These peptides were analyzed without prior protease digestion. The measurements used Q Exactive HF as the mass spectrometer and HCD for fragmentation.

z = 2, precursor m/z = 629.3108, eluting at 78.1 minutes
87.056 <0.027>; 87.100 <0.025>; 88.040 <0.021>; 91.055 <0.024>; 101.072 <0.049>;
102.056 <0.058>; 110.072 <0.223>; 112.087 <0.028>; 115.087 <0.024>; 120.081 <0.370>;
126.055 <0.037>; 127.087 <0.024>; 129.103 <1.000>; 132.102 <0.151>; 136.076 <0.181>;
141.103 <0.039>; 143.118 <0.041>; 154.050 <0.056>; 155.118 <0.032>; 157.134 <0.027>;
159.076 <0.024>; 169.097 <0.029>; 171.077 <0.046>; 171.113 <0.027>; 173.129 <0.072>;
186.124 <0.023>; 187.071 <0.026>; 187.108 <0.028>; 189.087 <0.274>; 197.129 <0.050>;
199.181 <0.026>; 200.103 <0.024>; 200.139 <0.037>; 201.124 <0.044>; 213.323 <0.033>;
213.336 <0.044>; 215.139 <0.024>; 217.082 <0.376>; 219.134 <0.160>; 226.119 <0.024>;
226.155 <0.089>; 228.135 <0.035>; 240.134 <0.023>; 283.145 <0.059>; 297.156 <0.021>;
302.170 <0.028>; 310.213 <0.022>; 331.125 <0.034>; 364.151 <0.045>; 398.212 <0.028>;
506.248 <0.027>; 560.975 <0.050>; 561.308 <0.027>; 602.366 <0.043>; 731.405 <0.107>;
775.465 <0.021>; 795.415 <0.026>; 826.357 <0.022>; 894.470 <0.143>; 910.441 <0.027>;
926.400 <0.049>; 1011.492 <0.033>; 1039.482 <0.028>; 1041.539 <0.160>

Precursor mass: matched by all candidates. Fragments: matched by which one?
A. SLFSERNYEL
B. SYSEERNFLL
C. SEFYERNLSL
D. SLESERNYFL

Option C. b and y ions with a match: 3 for A, 1 for B, 10 for C and 2 for D.

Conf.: 99%
Explained peaks: y1 +L = 132.102, y2 +S = 219.134, y5 +RNL = 602.366, y6 +E = 731.405, y7 +Y = 894.470, y8 +F = 1041.539, b2 +SE = 217.082, b3 +F = 364.151, b7 = 926.400, b8 +L = 1039.482, y2-H2O = 201.124, a2 = 189.087, a8 = 1011.492, int(NL-CO) = 200.139, int(NL) = 228.135, imm(N) = 87.056, imm(E) = 102.056, imm(R-NH3) = 112.087, imm(F) = 120.081, imm(Y) = 136.076